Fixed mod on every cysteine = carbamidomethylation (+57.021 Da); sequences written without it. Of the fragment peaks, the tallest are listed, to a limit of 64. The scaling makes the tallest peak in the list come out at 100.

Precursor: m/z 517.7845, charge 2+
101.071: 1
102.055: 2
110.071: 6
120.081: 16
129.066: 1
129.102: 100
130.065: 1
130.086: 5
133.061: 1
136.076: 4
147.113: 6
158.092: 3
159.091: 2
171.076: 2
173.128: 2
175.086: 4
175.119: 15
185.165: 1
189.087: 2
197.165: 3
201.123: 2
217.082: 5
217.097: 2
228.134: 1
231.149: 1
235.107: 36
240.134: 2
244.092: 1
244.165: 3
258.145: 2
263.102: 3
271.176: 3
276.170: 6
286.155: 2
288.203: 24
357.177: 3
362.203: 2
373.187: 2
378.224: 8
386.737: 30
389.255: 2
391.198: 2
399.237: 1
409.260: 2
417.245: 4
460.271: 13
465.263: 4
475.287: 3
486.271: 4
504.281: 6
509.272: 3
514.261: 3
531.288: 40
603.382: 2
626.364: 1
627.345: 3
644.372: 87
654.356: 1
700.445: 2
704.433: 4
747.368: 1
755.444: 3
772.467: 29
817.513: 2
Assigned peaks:
| m/z | ion |
|---|---|
| 175.119 | y1 +R |
| 288.203 | y2 +L |
| 417.245 | y3 +E |
| 531.288 | y4 +N |
| 644.372 | y5 +L |
| 772.467 | y6 +K |
| 386.737 | y6²⁺ |
| 460.271 | y7²⁺ +F |
| 263.102 | b2 +DF |
| 391.198 | b3 +K |
| 504.281 | b4 +L |
| 747.368 | b6 +NE |
| 158.092 | y1-NH3 |
| 271.176 | y2-NH3 |
| 399.237 | y3-H2O |
| 514.261 | y4-NH3 |
| 626.364 | y5-H2O |
| 627.345 | y5-NH3 |
| 755.444 | y6-NH3 |
| 378.224 | y6-NH3²⁺ |
| 373.187 | b3-H2O |
| 486.271 | b4-H2O |
| 235.107 | a2 |
| 509.272 | parent-NH3²⁺ |
| 228.134 | internal LN |
| 244.092 | internal NE |
| 276.170 | internal FK |
| 357.177 | internal LNE |
| 389.255 | internal FKL |
| 102.055 | immonium E |
| 120.081 | immonium F |
Suggested sequence: DFKLNELR (prob. 0.99)
Modifications: none; Precursor error: -1.2 ppm; Backbone bonds with an ion: 7 of 7; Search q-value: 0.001; Source protein: Serotransferrin (TF, Q29443); Position in protein: 124-131; Organism: Bos taurus; Measured neutral mass: 1033.554 Da; Order taken from the database: none

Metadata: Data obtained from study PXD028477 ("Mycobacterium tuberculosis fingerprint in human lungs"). Species listed for the study: Homo sapiens and Mycobacterium tuberculosis H37Rv. Peptides were produced with trypsin as the protease. Acquisition was done on Q Exactive HF-X.